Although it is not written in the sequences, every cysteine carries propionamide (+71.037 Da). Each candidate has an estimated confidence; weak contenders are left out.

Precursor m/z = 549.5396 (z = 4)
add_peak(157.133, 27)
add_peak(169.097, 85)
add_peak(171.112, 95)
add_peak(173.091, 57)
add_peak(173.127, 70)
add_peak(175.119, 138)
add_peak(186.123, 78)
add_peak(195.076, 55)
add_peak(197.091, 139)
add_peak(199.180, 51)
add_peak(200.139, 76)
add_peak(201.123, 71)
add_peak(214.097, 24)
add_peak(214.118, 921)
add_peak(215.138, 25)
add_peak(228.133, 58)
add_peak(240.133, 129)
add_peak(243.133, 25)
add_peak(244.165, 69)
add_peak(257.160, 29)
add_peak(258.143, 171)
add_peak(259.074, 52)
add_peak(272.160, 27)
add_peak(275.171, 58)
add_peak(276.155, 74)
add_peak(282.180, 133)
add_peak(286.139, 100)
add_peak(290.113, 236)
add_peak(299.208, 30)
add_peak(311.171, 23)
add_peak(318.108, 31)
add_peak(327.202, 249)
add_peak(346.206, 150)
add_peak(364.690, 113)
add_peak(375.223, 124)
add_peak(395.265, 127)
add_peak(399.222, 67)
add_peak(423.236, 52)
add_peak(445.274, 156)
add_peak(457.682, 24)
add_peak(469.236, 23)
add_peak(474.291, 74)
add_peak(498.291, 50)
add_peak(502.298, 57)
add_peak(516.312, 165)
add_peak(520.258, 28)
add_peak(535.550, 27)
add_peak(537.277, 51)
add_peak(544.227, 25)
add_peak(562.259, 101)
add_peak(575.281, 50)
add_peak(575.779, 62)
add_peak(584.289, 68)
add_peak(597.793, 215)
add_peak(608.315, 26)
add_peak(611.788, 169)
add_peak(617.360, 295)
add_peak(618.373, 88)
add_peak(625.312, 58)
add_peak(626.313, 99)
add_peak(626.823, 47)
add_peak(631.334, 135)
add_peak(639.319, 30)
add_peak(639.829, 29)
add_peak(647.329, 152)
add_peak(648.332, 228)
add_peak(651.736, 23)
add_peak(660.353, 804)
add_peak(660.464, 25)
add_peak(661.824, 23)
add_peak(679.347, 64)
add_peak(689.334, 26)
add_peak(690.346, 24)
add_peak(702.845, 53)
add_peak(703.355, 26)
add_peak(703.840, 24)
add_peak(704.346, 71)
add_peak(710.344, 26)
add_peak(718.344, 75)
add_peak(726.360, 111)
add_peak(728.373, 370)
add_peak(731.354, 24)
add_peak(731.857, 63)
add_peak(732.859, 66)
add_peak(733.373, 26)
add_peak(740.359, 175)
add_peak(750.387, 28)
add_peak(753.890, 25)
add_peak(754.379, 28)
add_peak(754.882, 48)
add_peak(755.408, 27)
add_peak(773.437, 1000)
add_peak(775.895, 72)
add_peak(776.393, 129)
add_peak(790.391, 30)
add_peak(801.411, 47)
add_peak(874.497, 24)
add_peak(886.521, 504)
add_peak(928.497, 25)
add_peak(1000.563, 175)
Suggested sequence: not identified
Observed mass: 2194.129 Da

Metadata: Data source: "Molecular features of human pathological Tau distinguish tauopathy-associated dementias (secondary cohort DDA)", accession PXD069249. Sample from Homo sapiens. Conditions of this sample: material: brain tissue, Brodmann area 39; extract: sarkosyl-insoluble fraction; clinical group: corticobasal degeneration. Enzymatic digestion was performed using trypsin. Which instrument and fragmentation? Q Exactive HF and HCD.